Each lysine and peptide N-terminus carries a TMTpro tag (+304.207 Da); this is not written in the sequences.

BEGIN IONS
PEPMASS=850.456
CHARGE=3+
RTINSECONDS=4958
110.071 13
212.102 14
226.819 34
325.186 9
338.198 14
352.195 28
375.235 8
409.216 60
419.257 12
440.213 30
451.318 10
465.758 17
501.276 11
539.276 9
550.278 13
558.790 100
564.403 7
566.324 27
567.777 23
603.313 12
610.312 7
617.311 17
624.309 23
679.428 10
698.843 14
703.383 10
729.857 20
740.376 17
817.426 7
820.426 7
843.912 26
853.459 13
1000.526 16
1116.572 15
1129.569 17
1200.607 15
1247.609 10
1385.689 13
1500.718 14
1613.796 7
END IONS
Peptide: NTYHN[+0.9840]AAGVYVFEVDLK
Conf.: probable, 95%
Other possibilities: n/a
Molecular formula: C105[13C]14H179N23[15N]4O34
Calculated monoisotopic mass: 2548.3459 Da
Intensity explained: 15%
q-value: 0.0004
Measured neutral mass: 2548.346 Da
Order not fixed by the main ion series: T2-H4, N5-G8, V11-V14
Peaks accounted for:
- imm H, 110.071
- b1, 419.257
- y1, 451.318
- y2, 564.403
- b8++, 567.777
- b9++, 617.311
- y3, 679.428
- b10++, 698.843
- b4, 820.426

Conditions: Proteolysis was carried out with trypsin. Measurements were performed with Orbitrap Fusion Lumos as the instrument.